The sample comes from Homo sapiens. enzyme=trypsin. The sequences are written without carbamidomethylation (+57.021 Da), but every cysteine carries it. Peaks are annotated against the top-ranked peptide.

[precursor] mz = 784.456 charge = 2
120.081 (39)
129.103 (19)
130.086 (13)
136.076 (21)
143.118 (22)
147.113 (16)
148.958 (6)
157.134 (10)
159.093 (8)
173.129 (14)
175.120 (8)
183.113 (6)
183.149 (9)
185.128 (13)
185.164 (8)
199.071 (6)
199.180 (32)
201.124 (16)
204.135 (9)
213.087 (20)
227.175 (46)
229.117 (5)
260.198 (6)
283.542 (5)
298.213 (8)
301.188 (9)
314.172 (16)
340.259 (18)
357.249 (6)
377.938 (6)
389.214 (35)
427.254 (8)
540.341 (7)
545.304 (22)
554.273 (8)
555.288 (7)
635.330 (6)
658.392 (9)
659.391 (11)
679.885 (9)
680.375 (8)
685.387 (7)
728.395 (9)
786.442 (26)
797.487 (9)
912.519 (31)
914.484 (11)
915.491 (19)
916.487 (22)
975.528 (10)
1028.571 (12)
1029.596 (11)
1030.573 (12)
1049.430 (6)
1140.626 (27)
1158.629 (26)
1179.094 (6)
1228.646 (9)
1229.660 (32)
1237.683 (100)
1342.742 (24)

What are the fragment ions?
129.103 [y1-H2O] | 130.086 [y1-NH3] | 147.113 [y1] | 199.180 [a2] | 204.135 [y2] | 227.175 [b2] | 298.213 [internal-LLA] | 314.172 [internal-LAE] | 340.259 [b3] | 389.214 [y4] | 427.254 [internal-LLAE] | 540.341 [b5] | 545.304 [y5] | 658.392 [y6] | 786.442 [y7] | 915.491 [y8] | 916.487 [y8 13C] | 1028.571 [y9] | 1228.646 [y11]

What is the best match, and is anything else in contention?
ILLAELEQLK(fo)GQGK 90%

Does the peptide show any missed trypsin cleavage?
None.

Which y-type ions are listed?
y1, y2, y4, y5, y6, y7, y8, y9 and y11.